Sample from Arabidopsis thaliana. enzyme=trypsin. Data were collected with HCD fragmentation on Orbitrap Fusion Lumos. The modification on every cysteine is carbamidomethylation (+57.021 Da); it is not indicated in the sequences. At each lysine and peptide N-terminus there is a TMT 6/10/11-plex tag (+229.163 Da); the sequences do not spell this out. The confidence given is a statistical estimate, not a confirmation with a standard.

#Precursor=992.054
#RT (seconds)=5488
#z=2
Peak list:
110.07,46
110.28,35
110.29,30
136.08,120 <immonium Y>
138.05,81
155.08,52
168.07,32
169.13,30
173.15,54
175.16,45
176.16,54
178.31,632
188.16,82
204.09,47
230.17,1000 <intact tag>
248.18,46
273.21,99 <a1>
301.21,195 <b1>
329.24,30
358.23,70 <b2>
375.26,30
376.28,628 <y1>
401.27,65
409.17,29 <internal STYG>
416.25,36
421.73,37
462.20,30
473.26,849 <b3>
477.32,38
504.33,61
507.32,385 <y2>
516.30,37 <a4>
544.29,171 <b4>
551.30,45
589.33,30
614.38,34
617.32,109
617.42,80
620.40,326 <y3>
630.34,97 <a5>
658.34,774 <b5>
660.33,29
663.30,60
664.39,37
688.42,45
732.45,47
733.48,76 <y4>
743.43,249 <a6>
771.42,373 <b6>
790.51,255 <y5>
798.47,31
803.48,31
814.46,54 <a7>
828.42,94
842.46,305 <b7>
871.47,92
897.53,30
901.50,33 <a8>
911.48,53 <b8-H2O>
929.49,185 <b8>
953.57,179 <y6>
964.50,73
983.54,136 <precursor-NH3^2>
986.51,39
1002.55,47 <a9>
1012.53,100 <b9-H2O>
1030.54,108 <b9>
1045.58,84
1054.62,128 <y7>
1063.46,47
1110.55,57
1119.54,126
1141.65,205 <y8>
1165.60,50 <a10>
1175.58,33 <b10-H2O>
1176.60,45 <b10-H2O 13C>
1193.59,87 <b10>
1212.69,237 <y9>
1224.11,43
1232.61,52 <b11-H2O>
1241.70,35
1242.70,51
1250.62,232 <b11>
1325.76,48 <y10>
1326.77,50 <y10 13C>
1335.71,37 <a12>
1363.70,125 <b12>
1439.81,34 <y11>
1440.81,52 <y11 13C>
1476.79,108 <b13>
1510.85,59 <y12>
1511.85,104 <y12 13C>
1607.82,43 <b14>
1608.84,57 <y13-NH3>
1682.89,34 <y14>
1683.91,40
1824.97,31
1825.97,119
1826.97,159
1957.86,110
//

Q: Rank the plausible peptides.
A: AGDANIASTYGLLMK (prob. 0.99)

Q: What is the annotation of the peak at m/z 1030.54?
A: mz=1030.54; ion=b9; description=the first 9 residues (AGDANIAST), charge 1+

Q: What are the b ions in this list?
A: b1, b2, b3, b4, b5, b6, b7, b8, b9, b10, b11, b12, b13 and b14.

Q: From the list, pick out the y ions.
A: y1, y2, y3, y4, y5, y6, y7, y8, y9, y10, y11, y12 and y14.